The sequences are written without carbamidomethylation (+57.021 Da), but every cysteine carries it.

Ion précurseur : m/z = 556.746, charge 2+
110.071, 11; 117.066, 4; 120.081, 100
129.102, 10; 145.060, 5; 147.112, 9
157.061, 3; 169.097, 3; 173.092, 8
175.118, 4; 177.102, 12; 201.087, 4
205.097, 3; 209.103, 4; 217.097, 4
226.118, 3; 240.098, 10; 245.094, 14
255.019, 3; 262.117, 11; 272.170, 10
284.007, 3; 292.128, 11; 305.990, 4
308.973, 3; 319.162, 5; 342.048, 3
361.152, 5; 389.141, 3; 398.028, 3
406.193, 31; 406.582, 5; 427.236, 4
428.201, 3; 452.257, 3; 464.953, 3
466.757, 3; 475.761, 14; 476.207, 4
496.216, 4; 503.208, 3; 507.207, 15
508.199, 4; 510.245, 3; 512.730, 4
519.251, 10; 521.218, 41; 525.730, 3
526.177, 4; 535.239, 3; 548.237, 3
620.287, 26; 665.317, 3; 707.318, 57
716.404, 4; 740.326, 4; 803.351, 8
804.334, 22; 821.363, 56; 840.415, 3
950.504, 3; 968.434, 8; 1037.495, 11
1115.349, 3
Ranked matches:
1. SGFNSVDSGDK 0.99
Mods: none
Theoretical neutral mass: 1111.4782 Da
Share of listed intensity explained: 67%
Backbone bonds with an ion: 8 of 10
Source protein: DISP complex protein LRCH3 (LRCH3, Q96II8)
Organism: Homo sapiens
Measured neutral mass: 1111.477 Da
Residues the ladder does not order: S1-G2, G9-D10
Interpreted peaks: 117.066 = a2+ | 120.081 = imm F | 129.102 = y1-H2O+ | 145.060 = b2+ | 147.112 = y1+ | 177.102 = GF-CO internal | 205.097 = GF internal | 262.117 = FN internal | 292.128 = b3+ | 319.162 = y3+ | 389.141 = b4-NH3+ | 406.193 = y4+ | 476.207 = y9-NH3++ | 503.208 = y5-H2O+ | 521.218 = y5+ | 548.237 = precursor-NH3++ | 620.287 = y6+ | 707.318 = y7+ | 803.351 = y8-H2O+ | 804.334 = y8-NH3+ | 821.363 = y8+ | 968.434 = y9+

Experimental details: In terms of species, the sample is from Homo sapiens. The fragmentation method was HCD.